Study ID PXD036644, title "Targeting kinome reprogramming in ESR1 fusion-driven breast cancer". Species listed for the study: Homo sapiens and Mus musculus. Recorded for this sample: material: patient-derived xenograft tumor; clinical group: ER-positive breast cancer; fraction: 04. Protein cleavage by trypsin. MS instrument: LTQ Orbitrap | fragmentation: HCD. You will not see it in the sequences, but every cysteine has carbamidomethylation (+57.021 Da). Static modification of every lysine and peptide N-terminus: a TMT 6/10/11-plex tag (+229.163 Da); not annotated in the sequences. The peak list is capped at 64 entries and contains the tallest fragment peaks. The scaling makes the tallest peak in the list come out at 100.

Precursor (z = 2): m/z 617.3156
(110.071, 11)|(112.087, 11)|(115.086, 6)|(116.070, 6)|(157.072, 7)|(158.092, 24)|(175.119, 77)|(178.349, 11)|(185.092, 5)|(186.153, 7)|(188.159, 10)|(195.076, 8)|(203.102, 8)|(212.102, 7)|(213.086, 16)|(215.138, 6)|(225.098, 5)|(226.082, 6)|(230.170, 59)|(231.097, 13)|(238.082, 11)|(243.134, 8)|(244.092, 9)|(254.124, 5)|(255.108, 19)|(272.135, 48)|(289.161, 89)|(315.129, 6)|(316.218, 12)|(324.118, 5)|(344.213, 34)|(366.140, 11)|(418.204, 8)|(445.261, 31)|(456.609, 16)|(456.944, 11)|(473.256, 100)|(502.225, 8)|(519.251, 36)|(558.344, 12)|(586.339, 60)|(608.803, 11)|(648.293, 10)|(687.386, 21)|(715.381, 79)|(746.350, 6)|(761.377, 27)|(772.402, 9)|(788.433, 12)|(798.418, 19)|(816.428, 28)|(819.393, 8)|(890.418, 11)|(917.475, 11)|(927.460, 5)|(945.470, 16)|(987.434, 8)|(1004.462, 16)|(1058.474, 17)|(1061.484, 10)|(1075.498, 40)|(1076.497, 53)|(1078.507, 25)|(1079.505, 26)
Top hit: NELETENR
Posterior probability: 0.99
Modifications: only the fixed ones
Molecular formula: C47[13C]4H85N14[15N]O20
Monoisotopic mass: 1232.6200 Da
Error: -2.7 ppm
Explained intensity: 71%
Cleavages seen: 7 of 7
Precursor neutral mass: 1232.617 Da
Residues the ladder does not order: none
Fragment assignments:
(110.071, 11) = ?|(112.087, 11) = imm. R-NH3|(115.086, 6) = ?|(116.070, 6) = ?|(157.072, 7) = ?|(158.092, 24) = y1-NH3|(175.119, 77) = y1|(178.349, 11) = ?|(185.092, 5) = ?|(186.153, 7) = ?|(188.159, 10) = ?|(195.076, 8) = ?|(203.102, 8) = int ET-CO|(212.102, 7) = ?|(213.086, 16) = int ET-H2O|(215.138, 6) = int EL-CO|(225.098, 5) = ?|(226.082, 6) = int EN-H2O|(230.170, 59) = intact tag|(231.097, 13) = int ET|(238.082, 11) = ?|(243.134, 8) = int EL|(244.092, 9) = int EN|(254.124, 5) = ?|(255.108, 19) = ?|(272.135, 48) = y2-NH3|(289.161, 89) = y2|(315.129, 6) = ?|(316.218, 12) = a1|(324.118, 5) = ?|(344.213, 34) = b1|(366.140, 11) = ?|(418.204, 8) = y3|(445.261, 31) = a2|(456.609, 16) = ?|(456.944, 11) = ?|(473.256, 100) = b2|(502.225, 8) = y4-NH3|(519.251, 36) = y4|(558.344, 12) = a3|(586.339, 60) = b3|(608.803, 11) = parent-NH3++|(648.293, 10) = y5|(687.386, 21) = a4|(715.381, 79) = b4|(746.350, 6) = ?|(761.377, 27) = y6|(772.402, 9) = ?|(788.433, 12) = a5|(798.418, 19) = b5-H2O|(816.428, 28) = b5|(819.393, 8) = ?|(890.418, 11) = y7|(917.475, 11) = a6|(927.460, 5) = b6-H2O|(945.470, 16) = b6|(987.434, 8) = ?|(1004.462, 16) = ?|(1058.474, 17) = ?|(1061.484, 10) = ?|(1075.498, 40) = ?|(1076.497, 53) = ?|(1078.507, 25) = ?|(1079.505, 26) = ?